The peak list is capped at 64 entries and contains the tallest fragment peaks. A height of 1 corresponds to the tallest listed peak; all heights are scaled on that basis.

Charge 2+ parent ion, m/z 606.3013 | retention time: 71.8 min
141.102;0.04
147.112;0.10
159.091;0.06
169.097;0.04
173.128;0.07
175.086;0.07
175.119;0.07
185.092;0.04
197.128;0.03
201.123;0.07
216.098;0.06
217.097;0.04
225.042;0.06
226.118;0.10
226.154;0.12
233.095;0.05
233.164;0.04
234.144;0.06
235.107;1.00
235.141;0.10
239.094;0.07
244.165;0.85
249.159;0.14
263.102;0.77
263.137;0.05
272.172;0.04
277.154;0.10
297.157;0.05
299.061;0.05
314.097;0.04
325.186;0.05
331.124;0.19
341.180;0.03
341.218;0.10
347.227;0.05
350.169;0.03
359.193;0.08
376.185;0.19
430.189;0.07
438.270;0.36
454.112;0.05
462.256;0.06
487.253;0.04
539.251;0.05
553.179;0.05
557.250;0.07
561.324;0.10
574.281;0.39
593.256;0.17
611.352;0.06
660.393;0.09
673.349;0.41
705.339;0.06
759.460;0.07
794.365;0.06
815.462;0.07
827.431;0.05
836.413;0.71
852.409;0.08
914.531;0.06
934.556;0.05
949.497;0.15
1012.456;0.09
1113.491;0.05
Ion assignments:
m/z 147.112: y1
m/z 244.165: y2
m/z 359.193: y3
m/z 487.253: y4
m/z 574.281: y5
m/z 673.349: y6
m/z 836.413: y7
m/z 949.497: y8
m/z 263.102: b2
m/z 376.185: b3
m/z 539.251: b4
m/z 226.154: y2-H2O
m/z 341.180: y3-H2O
m/z 557.250: y5-NH3
m/z 235.107: a2
m/z 216.098: int. SQ
m/z 235.141: int. YV-CO
m/z 249.159: int. IY-CO
m/z 263.137: int. YV
m/z 277.154: int. IY
m/z 331.124: int. SQD
m/z 350.169: int. YVS
m/z 430.189: int. VSQD
Peptide call: DFIYVSQDPK
Estimated probability: 99%
Competing matches: nothing close
Formula: C56H82N12O18
Calculated mass: 1210.5870 Da
Mass error: +0.9 ppm
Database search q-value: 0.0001
Source protein: Trifunctional enzyme subunit beta, mitochondrial (Hadhb, Q60587)
Protein positions: 340-349
Neutral mass: 1210.588 Da
Stretches of unproven order: D1-F2
Probably mixed in: APQVYTIPPPK, charge 2, m/z 605.85; its peaks: b2 169.097, b3 297.157, y3 341.218, y4 438.270, y7 815.462, y8 914.531

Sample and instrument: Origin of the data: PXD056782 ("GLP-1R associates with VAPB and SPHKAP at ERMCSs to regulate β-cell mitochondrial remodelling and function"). Biological source: Rattus norvegicus. Recorded for this sample: material: beta cell line (insulinoma cells); extract: anti-FLAG co-immunoprecipitate, on-bead tryptic digest. The digestion used trypsin. Spectra from Q Exactive, fragmentation method HCD.